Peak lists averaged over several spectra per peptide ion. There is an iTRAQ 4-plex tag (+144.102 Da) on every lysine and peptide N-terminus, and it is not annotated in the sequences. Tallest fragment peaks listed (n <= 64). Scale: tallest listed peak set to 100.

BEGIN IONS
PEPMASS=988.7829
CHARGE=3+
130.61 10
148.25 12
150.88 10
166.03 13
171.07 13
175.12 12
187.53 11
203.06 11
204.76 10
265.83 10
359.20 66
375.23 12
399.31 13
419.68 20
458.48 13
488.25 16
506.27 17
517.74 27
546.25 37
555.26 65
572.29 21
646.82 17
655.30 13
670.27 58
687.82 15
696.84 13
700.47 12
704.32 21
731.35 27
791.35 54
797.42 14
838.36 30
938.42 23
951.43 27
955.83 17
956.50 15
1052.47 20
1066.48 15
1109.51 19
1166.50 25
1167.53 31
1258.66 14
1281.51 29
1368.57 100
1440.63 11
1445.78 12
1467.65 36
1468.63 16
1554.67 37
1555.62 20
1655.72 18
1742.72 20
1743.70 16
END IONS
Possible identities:
- RS[Phospho]SDPALTGLSTSVSDNNFSSEEPSR | 50%
- RSS[Phospho]DPALTGLSTSVSDNNFSSEEPSR | 45%
Protein match: Partitioning defective 3 homolog (Pard3, Q99NH2) | Protein's organism: Mus musculus
Fragment annotation (top candidate):
| m/z | ion |
|---|---|
| 175.12 | y_1 |
| 359.20 | y_3 |
| 419.68 | b_6²⁺ |
| 488.25 | y_4 |
| 506.27 | b_9-H3PO4²⁺ |
| 517.74 | b_8-H2O²⁺ |
| 546.25 | b_9-H2O²⁺ |
| 572.29 | b_4-H3PO4 |
| 646.82 | b_11-NH3²⁺ |
| 655.30 | b_11²⁺ |
| 670.27 | b_4 |
| 696.84 | b_12-H2O²⁺ |
| 704.32 | y_6 |
| 791.35 | y_7 |
| 838.36 | b_6 |
| 938.42 | y_8 |
| 951.43 | b_7 |
| 1052.47 | b_8 |
| 1109.51 | b_9 |
| 1166.50 | y_10 |
| 1281.51 | y_11 |
| 1368.57 | y_12 |
| 1467.65 | y_13 |
| 1468.63 | y_13 isotope |
| 1554.67 | y_14 |
| 1655.72 | y_15 |
| 1742.72 | y_16 |
| 1743.70 | y_16 isotope |

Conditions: The analysed material came from Mus musculus. Spectra were acquired by HCD fragmentation.